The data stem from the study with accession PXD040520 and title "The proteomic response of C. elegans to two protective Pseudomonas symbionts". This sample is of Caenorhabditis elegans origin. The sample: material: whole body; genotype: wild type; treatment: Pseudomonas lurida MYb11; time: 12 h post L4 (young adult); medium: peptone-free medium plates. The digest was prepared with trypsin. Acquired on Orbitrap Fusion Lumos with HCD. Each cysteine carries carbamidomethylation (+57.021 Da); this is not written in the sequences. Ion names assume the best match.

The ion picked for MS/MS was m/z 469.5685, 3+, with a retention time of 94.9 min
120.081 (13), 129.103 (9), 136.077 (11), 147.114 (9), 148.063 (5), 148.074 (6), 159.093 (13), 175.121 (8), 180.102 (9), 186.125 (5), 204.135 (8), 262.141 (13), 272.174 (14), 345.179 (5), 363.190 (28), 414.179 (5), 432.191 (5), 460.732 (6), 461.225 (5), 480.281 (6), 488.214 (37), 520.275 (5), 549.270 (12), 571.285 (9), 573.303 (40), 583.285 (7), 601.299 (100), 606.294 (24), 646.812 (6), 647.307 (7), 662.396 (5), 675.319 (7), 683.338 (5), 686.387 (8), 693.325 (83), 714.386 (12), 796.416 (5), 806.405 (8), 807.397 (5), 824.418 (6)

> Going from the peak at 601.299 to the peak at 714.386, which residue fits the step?
The two peaks differ by 113.087; this matches leucine or isoleucine (L/I), residue mass 113.084.

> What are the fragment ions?
y1-18 129.10
y1 147.11
W immonium 159.09
y2 262.14
y3-18 345.18
y3 363.19
SGWT internal 432.19
b4 488.21
y4 549.27
a5 573.30
b5-18 583.29
b5 601.30
y5 606.29
y6-18 675.32
a6 686.39
y6 693.33
b6 714.39
y7 806.41

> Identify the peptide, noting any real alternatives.
1) ERDSLISGWTDK: 0.99

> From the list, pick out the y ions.
y1, y2, y3, y4, y5, y6 and y7.